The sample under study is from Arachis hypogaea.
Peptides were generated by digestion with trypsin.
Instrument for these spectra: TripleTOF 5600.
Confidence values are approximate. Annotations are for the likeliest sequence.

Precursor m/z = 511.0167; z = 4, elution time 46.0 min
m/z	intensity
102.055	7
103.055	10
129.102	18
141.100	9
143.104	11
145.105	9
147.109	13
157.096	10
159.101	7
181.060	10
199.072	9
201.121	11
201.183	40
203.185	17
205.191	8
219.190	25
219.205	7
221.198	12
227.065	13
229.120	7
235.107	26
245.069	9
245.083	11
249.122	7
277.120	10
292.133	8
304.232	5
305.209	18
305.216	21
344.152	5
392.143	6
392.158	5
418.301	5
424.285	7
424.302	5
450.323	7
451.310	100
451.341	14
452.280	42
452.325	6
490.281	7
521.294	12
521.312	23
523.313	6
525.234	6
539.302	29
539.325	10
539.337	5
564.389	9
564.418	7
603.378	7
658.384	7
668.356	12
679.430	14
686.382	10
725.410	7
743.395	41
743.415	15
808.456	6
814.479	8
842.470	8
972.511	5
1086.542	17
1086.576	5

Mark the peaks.
y1	451.310
y3	679.430
b1	452.280
b3	686.382
b4	743.395
b5	842.470
b7	1086.542
b2-H2O	521.294
a1	424.285
a3	658.384
a5	814.479
internal EDF	392.143
E immonium	102.055

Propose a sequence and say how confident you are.
* [iTRAQ8plex]-FSFGVEDFEDLK[iTRAQ8plex] (almost certain, 99%)

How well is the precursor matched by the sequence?
-14.1 ppm, based on a calculated m/z of 511.0239.

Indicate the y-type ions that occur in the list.
y1 and y3.

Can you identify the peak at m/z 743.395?
Identity of m/z 743.395: b4 - the first 4 residues (FSFG), charge 1+.